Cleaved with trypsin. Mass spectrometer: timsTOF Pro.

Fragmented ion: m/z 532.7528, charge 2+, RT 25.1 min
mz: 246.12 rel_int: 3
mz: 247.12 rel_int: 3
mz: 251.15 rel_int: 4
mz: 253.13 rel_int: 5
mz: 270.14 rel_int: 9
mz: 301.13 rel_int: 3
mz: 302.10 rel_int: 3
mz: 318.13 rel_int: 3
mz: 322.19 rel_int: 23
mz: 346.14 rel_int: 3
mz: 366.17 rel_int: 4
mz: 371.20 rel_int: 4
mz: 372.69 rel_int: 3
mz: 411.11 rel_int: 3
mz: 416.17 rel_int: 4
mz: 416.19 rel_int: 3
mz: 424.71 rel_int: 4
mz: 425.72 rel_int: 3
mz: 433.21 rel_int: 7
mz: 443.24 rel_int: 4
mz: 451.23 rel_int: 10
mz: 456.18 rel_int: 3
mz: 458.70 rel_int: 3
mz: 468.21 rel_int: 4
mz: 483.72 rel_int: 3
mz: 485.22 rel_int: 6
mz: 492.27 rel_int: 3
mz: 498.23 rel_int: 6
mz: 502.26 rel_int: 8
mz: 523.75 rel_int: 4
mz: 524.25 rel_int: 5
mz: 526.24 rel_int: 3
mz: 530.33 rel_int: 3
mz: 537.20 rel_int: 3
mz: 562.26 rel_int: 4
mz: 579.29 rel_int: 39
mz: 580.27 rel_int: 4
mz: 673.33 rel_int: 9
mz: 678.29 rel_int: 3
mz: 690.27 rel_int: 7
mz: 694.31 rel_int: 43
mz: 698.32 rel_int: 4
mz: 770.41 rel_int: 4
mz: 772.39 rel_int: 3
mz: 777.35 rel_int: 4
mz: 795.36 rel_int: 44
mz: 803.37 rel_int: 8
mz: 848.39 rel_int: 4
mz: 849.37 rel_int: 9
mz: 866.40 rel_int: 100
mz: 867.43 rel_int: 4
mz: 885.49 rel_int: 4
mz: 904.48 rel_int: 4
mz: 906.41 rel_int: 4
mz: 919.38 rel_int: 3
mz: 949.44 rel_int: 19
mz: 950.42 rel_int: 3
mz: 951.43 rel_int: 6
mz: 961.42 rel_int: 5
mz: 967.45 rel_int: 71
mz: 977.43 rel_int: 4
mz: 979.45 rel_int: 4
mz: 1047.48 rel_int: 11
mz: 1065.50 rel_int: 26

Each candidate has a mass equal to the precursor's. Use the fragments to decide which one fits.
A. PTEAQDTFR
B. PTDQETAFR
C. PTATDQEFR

C
Matches (b and y ions) = 3 for A, 3 for B and 9 for C.

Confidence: near certain
Interpreted peaks: {"b3": 270.14, "y2": 322.19, "b4": 371.20, "y3-H2O": 433.21, "y3": 451.23, "b5-H2O": 468.21, "prec-H2O++": 523.75, "y4-NH3": 562.26, "y4": 579.29, "y5": 694.31, "y6-H2O": 777.35, "y6": 795.36, "y7-H2O": 848.39, "y7-NH3": 849.37, "y7": 866.40, "y8-H2O": 949.44, "y8-NH3": 950.42, "y8": 967.45}